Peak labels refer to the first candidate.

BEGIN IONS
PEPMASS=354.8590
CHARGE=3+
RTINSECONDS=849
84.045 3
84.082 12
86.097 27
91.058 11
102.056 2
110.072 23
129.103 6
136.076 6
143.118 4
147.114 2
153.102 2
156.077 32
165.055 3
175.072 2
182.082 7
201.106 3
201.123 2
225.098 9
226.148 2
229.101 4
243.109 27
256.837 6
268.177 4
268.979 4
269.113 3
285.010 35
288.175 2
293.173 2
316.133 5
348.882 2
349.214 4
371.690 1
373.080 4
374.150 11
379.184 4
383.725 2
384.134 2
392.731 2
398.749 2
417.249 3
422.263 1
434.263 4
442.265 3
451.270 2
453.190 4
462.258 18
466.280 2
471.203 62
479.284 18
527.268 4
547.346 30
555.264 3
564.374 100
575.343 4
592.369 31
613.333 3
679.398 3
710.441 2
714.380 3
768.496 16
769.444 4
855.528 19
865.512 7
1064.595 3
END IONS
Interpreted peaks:
y1: 156.077
y2: 243.109
y3: 374.150
y4: 471.203
b3: 422.263
b4: 479.284
b5: 592.369
y2-H2O: 225.098
y4-H2O: 453.190
b2-NH3: 268.177
b4-NH3: 462.258
b5-NH3: 575.343
b5-NH3^2: 288.175
a5: 564.374
PM-CO internal: 201.106
PM internal: 229.101
PMS internal: 316.133
immonium K-NH3: 84.082
immonium L/I: 86.097
immonium H: 110.072
ID: KRHGIPMSH (confidence 99%)
PTMs: none | Elemental formula: C45H75N17O11S | Mass error: -0.1 ppm | Matched intensity: 63% | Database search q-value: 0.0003 | Source protein: Low molecular weight phosphotyrosine protein phosphatase (ACP1, P24666) | Protein positions: 65-73 | Protein's organism: Homo sapiens | Order taken from the database: K1-H3

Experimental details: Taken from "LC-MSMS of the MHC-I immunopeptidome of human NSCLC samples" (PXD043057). Origin (species): Homo sapiens. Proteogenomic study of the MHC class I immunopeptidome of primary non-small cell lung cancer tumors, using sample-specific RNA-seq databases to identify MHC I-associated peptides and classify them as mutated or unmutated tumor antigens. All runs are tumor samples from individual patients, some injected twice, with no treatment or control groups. Conditions of this sample: material: lung tumor tissue; clinical group: non-small cell lung carcinoma; extract: MHC class I immunoprecipitation (W6/32), eluted peptides. The peptides were analyzed without enzymatic digestion. Note that the instrument was orbitrap.